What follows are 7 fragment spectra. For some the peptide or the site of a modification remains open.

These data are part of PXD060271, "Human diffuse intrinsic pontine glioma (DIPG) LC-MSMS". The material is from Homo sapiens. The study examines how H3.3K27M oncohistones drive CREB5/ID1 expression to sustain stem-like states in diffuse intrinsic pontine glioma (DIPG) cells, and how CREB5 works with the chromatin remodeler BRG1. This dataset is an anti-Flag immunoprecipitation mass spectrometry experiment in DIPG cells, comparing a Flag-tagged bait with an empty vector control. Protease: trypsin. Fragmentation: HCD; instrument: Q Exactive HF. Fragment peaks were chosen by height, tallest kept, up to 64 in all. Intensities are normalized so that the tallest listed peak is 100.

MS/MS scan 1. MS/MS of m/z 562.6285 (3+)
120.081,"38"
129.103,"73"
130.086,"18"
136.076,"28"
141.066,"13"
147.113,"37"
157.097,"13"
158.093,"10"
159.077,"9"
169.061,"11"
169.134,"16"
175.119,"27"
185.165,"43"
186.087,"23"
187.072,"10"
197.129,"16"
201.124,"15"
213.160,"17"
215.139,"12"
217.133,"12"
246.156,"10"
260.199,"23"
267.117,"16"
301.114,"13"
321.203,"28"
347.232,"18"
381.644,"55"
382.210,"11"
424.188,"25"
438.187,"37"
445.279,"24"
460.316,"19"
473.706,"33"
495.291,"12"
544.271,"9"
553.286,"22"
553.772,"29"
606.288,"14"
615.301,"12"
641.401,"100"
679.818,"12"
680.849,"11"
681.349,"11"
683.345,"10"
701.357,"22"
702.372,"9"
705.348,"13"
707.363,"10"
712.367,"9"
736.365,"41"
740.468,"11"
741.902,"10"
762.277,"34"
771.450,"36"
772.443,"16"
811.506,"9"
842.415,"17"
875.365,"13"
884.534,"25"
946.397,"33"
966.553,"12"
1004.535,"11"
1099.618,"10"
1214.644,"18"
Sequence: N[+0.9840]HDHQEIAVPVANLK, probability 80%; or NHDHQ[+0.9840]EIAVPVANLK, probability 10%
Fragment matches, taking the likeliest candidate:
120.081,"38" [?]
129.103,"73" [y1-18]
130.086,"18" [y1-17]
136.076,"28" [?]
141.066,"13" [?]
147.113,"37" [y1]
157.097,"13" [?]
158.093,"10" [?]
159.077,"9" [?]
169.061,"11" [?]
169.134,"16" [?]
175.119,"27" [?]
185.165,"43" [?]
186.087,"23" [?]
187.072,"10" [?]
197.129,"16" [?]
201.124,"15" [?]
213.160,"17" [?]
215.139,"12" [?]
217.133,"12" [?]
246.156,"10" [?]
260.199,"23" [y2]
267.117,"16" [?]
301.114,"13" [?]
321.203,"28" [y6(2+)]
347.232,"18" [?]
381.644,"55" [b6(2+)]
382.210,"11" [PVAN internal]
424.188,"25" [?]
438.187,"37" [b7(2+)]
445.279,"24" [y4]
460.316,"19" [?]
473.706,"33" [b8(2+)]
495.291,"12" [PVANL internal]
544.271,"9" [?]
553.286,"22" [?]
553.772,"29" [?]
606.288,"14" [?]
615.301,"12" [?]
641.401,"100" [y6]
679.818,"12" [?]
680.849,"11" [?]
681.349,"11" [?]
683.345,"10" [?]
701.357,"22" [?]
702.372,"9" [?]
705.348,"13" [?]
707.363,"10" [?]
712.367,"9" [?]
736.365,"41" [?]
740.468,"11" [y7]
741.902,"10" [?]
762.277,"34" [b6]
771.450,"36" [?]
772.443,"16" [?]
811.506,"9" [y8]
842.415,"17" [?]
875.365,"13" [b7]
884.534,"25" [?]
946.397,"33" [b8]
966.553,"12" [?]
1004.535,"11" [?]
1099.618,"10" [?]
1214.644,"18" [?]

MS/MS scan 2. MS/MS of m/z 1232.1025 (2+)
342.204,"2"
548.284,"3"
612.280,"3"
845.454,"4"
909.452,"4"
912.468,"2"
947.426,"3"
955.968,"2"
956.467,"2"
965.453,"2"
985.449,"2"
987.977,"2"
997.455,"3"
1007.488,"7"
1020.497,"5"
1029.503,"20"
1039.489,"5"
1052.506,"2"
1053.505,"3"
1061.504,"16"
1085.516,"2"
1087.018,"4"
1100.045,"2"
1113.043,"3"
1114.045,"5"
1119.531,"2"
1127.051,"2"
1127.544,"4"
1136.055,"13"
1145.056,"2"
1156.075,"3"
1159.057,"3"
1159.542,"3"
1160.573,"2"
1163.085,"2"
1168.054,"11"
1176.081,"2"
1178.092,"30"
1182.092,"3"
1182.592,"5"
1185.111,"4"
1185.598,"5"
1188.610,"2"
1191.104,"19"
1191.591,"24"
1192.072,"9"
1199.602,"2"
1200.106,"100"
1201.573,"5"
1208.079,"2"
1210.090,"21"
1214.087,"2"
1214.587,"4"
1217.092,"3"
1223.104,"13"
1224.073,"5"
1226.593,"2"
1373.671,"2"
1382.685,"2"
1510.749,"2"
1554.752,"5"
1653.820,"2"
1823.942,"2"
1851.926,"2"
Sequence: no peptide assigned

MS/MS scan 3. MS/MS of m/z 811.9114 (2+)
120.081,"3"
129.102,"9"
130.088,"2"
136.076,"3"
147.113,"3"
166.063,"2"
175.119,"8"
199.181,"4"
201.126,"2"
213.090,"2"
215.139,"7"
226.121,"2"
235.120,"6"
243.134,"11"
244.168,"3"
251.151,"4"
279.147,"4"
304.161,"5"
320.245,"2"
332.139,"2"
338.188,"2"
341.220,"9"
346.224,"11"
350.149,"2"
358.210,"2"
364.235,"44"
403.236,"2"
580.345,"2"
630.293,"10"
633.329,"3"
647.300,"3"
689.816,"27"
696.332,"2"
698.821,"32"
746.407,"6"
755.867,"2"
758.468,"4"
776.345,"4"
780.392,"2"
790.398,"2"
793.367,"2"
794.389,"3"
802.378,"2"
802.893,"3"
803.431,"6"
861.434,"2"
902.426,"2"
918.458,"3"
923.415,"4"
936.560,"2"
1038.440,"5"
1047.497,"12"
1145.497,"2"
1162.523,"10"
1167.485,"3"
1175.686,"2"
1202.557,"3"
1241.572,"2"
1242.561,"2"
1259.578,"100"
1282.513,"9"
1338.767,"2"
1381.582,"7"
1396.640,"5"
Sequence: LIHPDE[+57.0215]DISLEER, probability 45%; or LIHPDED[+57.0215]ISLEER, probability 15%; or LIHPDEDISLE[+57.0215]ER, probability 10%
Fragment matches, taking the likeliest candidate:
120.081,"3" [?]
129.102,"9" [?]
130.088,"2" [?]
136.076,"3" [?]
147.113,"3" [?]
166.063,"2" [?]
175.119,"8" [y1]
199.181,"4" [a2]
201.126,"2" [IS internal]
213.090,"2" [PD internal]
215.139,"7" [LE-28 internal]
226.121,"2" [?]
235.120,"6" [HP internal]
243.134,"11" [LE internal]
244.168,"3" [?]
251.151,"4" [IH internal]
279.147,"4" [?]
304.161,"5" [y2]
320.245,"2" [?]
332.139,"2" [?]
338.188,"2" [?]
341.220,"9" [?]
346.224,"11" [b3-18]
350.149,"2" [HPD internal]
358.210,"2" [?]
364.235,"44" [b3]
403.236,"2" [?]
580.345,"2" [?]
630.293,"10" [y10(2+)]
633.329,"3" [?]
647.300,"3" [?]
689.816,"27" [y11-18(2+)]
696.332,"2" [?]
698.821,"32" [y11(2+)]
746.407,"6" [y6]
755.867,"2" [?]
758.468,"4" [?]
776.345,"4" [?]
780.392,"2" [?]
790.398,"2" [?]
793.367,"2" [?]
794.389,"3" [?]
802.378,"2" [?]
802.893,"3" [?]
803.431,"6" [?]
861.434,"2" [y7]
902.426,"2" [?]
918.458,"3" [?]
923.415,"4" [?]
936.560,"2" [?]
1038.440,"5" [?]
1047.497,"12" [y8]
1145.497,"2" [y9-17]
1162.523,"10" [y9]
1167.485,"3" [?]
1175.686,"2" [?]
1202.557,"3" [?]
1241.572,"2" [y10-18]
1242.561,"2" [y10-17]
1259.578,"100" [y10]
1282.513,"9" [?]
1338.767,"2" [?]
1381.582,"7" [?]
1396.640,"5" [y11]

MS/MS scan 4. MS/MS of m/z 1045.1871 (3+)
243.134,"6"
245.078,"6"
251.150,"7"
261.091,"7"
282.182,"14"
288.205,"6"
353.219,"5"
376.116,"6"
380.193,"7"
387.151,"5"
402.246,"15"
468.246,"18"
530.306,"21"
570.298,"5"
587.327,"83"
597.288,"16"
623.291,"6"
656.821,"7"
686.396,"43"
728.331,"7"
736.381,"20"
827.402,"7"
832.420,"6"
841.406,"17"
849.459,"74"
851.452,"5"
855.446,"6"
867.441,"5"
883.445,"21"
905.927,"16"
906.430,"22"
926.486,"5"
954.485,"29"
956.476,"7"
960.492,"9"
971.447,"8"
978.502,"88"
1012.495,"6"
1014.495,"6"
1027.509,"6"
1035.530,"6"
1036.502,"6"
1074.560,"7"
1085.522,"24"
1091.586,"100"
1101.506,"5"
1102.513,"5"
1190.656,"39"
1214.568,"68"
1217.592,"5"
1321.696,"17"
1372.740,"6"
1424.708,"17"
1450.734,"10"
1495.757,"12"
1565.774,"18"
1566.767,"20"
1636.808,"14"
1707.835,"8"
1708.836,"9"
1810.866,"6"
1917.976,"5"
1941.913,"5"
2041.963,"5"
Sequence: IHEWGLFAMEPIAADEMVIEYVGQNIR isolated at M+2, probability 99%
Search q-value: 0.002
Fragment matches:
243.134,"6" [IE internal]
245.078,"6" [DE internal]
251.150,"7" [b2]
261.091,"7" [ME internal]
282.182,"14" [PIA internal]
288.205,"6" [y2]
353.219,"5" [PIAA internal]
376.116,"6" [DEM internal]
380.193,"7" [b3]
387.151,"5" [AADE internal]
402.246,"15" [y3]
468.246,"18" [PIAAD internal]
530.306,"21" [y4]
570.298,"5" [y5-17]
587.327,"83" [y5]
597.288,"16" [PIAADE internal]
623.291,"6" [b5]
656.821,"7" [?]
686.396,"43" [y6]
728.331,"7" [?]
736.381,"20" [b6]
827.402,"7" [?]
832.420,"6" [?]
841.406,"17" [b15(2+)]
849.459,"74" [y7]
851.452,"5" [?]
855.446,"6" [?]
867.441,"5" [?]
883.445,"21" [b7]
905.927,"16" [b16(2+)]
906.430,"22" [b16(2+) M+1]
926.486,"5" [a8]
954.485,"29" [b8]
956.476,"7" [?]
960.492,"9" [y8-18]
971.447,"8" [b17(2+)]
978.502,"88" [y8]
1012.495,"6" [?]
1014.495,"6" [?]
1027.509,"6" [?]
1035.530,"6" [?]
1036.502,"6" [?]
1074.560,"7" [y9-17]
1085.522,"24" [b9]
1091.586,"100" [y9]
1101.506,"5" [?]
1102.513,"5" [?]
1190.656,"39" [y10]
1214.568,"68" [b10]
1217.592,"5" [?]
1321.696,"17" [y11]
1372.740,"6" [?]
1424.708,"17" [b12]
1450.734,"10" [y12]
1495.757,"12" [b13]
1565.774,"18" [y13]
1566.767,"20" [b14]
1636.808,"14" [y14]
1707.835,"8" [y15]
1708.836,"9" [y15 M+1]
1810.866,"6" [b16]
1917.976,"5" [y17]
1941.913,"5" [b17]
2041.963,"5" [?]

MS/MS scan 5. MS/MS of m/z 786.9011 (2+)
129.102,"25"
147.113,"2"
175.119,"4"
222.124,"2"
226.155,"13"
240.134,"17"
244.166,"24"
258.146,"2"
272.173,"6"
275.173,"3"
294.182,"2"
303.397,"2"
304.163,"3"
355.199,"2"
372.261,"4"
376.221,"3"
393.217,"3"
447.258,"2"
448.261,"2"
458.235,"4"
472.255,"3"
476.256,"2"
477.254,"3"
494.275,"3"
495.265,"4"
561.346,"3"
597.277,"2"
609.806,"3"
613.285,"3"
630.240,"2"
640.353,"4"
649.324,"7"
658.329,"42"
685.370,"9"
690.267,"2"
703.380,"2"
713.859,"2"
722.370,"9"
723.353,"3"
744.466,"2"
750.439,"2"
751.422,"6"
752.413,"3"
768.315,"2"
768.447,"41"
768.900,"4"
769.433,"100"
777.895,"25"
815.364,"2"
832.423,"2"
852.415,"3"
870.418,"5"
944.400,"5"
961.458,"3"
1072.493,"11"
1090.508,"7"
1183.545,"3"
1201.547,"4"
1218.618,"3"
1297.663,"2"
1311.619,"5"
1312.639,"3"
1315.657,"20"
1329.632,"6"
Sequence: EKPKEEEW[+15.9949]EKPK, probability 70%
Fragment matches:
129.102,"25" [y1-18]
147.113,"2" [y1]
175.119,"4" [?]
222.124,"2" [?]
226.155,"13" [y2-18]
240.134,"17" [b2-18]
244.166,"24" [y2]
258.146,"2" [b2]
272.173,"6" [?]
275.173,"3" [?]
294.182,"2" [?]
303.397,"2" [?]
304.163,"3" [?]
355.199,"2" [b3]
372.261,"4" [y3]
376.221,"3" [?]
393.217,"3" [?]
447.258,"2" [?]
448.261,"2" [?]
458.235,"4" [?]
472.255,"3" [?]
476.256,"2" [?]
477.254,"3" [?]
494.275,"3" [?]
495.265,"4" [?]
561.346,"3" [?]
597.277,"2" [?]
609.806,"3" [y9(2+)]
613.285,"3" [PKEEE internal]
630.240,"2" [?]
640.353,"4" [?]
649.324,"7" [y10-18(2+)]
658.329,"42" [y10(2+)]
685.370,"9" [y5-18]
690.267,"2" [?]
703.380,"2" [y5]
713.859,"2" [?]
722.370,"9" [?]
723.353,"3" [?]
744.466,"2" [?]
750.439,"2" [?]
751.422,"6" [?]
752.413,"3" [?]
768.315,"2" [?]
768.447,"41" [?]
768.900,"4" [?]
769.433,"100" [?]
777.895,"25" [precursor-18(2+)]
815.364,"2" [PKEEEW[+15.9949] internal]
832.423,"2" [y6]
852.415,"3" [b7-18]
870.418,"5" [b7]
944.400,"5" [?]
961.458,"3" [y7]
1072.493,"11" [b8]
1090.508,"7" [y8]
1183.545,"3" [?]
1201.547,"4" [b9]
1218.618,"3" [y9]
1297.663,"2" [?]
1311.619,"5" [b10-18]
1312.639,"3" [?]
1315.657,"20" [y10]
1329.632,"6" [b10]

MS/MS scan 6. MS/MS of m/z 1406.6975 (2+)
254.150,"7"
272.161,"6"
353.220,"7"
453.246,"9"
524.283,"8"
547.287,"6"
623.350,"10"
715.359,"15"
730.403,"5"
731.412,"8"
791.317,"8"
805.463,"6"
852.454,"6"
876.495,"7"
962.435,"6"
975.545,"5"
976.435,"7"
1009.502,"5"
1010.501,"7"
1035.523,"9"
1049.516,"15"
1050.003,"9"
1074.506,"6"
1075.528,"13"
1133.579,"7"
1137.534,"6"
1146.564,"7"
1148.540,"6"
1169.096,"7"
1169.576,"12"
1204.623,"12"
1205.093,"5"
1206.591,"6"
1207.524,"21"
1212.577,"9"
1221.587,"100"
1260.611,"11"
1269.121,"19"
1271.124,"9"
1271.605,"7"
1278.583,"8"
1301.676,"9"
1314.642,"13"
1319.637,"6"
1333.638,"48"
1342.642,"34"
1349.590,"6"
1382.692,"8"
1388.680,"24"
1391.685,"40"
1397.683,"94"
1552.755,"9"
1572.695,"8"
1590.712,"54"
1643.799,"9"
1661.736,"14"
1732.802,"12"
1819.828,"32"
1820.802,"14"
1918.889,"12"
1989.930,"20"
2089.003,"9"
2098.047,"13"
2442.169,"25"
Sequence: unidentified

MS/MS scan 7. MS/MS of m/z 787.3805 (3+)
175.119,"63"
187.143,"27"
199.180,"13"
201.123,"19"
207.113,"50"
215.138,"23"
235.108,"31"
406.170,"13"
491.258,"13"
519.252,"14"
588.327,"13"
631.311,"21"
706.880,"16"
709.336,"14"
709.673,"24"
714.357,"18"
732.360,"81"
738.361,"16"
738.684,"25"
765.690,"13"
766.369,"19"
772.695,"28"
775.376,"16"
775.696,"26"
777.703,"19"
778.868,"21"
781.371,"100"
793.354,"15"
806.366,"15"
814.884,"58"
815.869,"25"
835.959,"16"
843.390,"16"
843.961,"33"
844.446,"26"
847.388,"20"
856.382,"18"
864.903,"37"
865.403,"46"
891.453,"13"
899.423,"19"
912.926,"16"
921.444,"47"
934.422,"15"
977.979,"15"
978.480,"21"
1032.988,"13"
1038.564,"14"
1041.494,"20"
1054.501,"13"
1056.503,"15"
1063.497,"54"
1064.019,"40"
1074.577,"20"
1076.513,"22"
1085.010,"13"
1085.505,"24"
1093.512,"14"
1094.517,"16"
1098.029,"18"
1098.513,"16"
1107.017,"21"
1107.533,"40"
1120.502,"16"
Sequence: none found